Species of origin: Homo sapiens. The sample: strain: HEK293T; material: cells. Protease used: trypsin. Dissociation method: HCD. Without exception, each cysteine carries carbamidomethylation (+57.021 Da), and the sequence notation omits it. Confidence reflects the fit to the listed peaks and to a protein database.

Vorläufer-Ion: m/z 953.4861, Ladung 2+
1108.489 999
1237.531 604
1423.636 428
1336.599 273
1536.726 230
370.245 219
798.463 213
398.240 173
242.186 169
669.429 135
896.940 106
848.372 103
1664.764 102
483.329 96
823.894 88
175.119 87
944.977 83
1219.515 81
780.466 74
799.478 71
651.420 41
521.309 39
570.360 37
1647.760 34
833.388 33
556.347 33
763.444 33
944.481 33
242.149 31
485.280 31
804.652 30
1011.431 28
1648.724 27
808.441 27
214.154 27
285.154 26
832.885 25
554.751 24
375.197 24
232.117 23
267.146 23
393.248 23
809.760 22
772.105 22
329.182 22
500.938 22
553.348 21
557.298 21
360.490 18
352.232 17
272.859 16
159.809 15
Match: LKQLSVEPYSQEEAER - 99%
PTMs: none
Calculated mass: 1904.9480 Da
Intensity explained: 86%
Protein: Zinc finger protein 593 (ZNF593, O00488)
Protein's organism: Homo sapiens
Annotated peaks: y1 175.119, int(QL-CO) 214.154, int(QL) 242.149, b2 242.186, int(QLS) 329.182, b3-H2O 352.232, b3 370.245, y3 375.197, b4 483.329, y9^2 554.751, b5 570.360, b6-H2O 651.420, b6 669.429, b7-H2O 780.466, b7 798.463, y14-H2O^2 823.894, y14^2 832.885, y14^2+i 833.388, y7 848.372, y15^2 896.940, precursor-H2O^2 944.481, precursor-NH3^2 944.977, y8 1011.431, y9 1108.489, y10-H2O 1219.515, y10 1237.531, y11 1336.599, y12 1423.636, y13 1536.726, y14-NH3 1647.760, y14 1664.764